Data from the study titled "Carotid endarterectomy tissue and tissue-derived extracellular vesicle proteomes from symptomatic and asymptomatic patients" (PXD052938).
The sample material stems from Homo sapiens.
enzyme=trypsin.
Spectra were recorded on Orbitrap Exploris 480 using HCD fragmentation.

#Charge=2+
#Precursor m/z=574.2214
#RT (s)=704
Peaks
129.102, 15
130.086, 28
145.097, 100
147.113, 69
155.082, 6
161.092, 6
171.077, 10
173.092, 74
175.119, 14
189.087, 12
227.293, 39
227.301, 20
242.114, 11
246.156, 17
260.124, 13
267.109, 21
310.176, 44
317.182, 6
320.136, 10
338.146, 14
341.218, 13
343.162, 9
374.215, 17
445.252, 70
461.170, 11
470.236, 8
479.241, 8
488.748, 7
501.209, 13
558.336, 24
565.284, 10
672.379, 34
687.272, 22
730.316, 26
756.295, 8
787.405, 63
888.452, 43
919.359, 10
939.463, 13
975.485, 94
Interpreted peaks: y1 +K = 147.113; y2 +Y = 310.176; y3 +C(triox) = 461.170; b2 +HE = 267.109; b3 +A = 338.146; b4 +Y = 501.209; b6 +GE = 687.272; y1-H2O = 129.102; y1-NH3 = 130.086; b3-H2O = 320.136
Sequence: HEAYGEC(triox)YK (prob. 0.90)
Modifications: trioxidation on C7; Molecular formula: C48H66N12O19S; Monoisotopic mass: 1146.4288 Da; Precursor error: -0.5 ppm; Bonds covered: 6 of 8; Protein: Collagen alpha-2(VI) chain (COL6A2, P12110); Location: 240-248; Protein's organism: Homo sapiens; Precursor neutral mass: 1146.428 Da